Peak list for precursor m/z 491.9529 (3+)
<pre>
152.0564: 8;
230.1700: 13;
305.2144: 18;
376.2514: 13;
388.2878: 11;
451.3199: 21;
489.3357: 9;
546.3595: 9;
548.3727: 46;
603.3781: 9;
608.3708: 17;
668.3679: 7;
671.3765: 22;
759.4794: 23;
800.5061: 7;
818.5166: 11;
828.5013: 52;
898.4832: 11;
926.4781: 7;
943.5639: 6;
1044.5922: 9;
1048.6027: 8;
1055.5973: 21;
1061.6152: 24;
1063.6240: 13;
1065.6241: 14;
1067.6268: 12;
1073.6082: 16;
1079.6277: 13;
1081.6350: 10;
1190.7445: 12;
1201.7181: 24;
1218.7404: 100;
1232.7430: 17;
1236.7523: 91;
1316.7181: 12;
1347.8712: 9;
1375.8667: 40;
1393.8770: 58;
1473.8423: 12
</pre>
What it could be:
* [TMTpro]-ALRNS[Phospho]PK[TMTpro]	near certain, 99%
Modified residues: a TMTpro tag on the N-terminus, phosphorylation on S5 and a TMTpro tag on K7
Calculated monoisotopic mass: 1472.8362 Da
Explained intensity: 26%
Backbone bonds with an ion: 5 of 6
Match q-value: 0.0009
Taxon: Mus musculus
Measured neutral mass: 1472.837 Da
Ion assignments: 828.5013 b5-H3PO4; 548.3727 y2; 759.4794 b4; 451.3199 y1; 305.2144 cleaved tag; 376.2514 b1; 1473.8423 p; 898.4832 a5; 489.3357 b2; 926.4781 b5

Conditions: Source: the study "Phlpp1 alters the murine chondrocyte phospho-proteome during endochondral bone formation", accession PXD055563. The material is from Mus musculus. The sample: material: chondrocytes; extract: phosphopeptide enriched (Fe-NTA); fraction: 07. Proteolysis: trypsin. Data acquired on Orbitrap Fusion Lumos.